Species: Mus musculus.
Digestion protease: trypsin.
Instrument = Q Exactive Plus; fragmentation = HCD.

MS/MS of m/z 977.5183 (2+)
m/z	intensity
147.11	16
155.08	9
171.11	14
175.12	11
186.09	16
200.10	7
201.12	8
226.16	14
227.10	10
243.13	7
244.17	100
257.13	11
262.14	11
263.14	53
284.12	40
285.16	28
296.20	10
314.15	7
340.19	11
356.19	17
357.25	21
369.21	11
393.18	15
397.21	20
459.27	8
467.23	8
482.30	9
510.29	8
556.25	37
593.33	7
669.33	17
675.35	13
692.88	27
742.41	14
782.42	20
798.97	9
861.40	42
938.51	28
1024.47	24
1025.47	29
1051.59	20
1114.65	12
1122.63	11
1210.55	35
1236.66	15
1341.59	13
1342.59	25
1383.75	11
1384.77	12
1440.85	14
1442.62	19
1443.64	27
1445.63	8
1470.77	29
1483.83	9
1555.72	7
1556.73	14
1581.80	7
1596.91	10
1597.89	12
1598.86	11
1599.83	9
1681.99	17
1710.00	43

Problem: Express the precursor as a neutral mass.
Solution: Applying (m/z − 1.00728) × 2 yields 1953.022 Da.

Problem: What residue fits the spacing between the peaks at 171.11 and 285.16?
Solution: The gap comes to 114.05. The residue that fits is asparagine (N), residue mass 114.04.

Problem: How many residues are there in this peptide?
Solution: 18 residues.

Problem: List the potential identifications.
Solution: VANAQSFNAIGVLIYMDK
Estimated confidence: very likely

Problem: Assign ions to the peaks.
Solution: {"y1": 147.11, "b2": 171.11, "internal ANA": 257.13, "y2": 262.14, "b3": 285.16, "internal NAQ": 314.15, "b4": 356.19, "y3": 393.18, "b5-NH3": 467.23, "y4": 556.25, "y5": 669.33, "y6": 782.42, "y8": 938.51, "y9": 1051.59, "y10": 1122.63, "y12": 1383.75, "y12 13C": 1384.77, "y13": 1470.77, "y14-NH3": 1581.80}
Looks chimeric with: GPELLTM(ox)WFGESEANVR/2 at m/z 976.46, with b2 155.08, y1 175.12, b3 284.12, b4 397.21, y4 459.27, b5 510.29, y6 675.35, y11 1341.59, y13 1555.72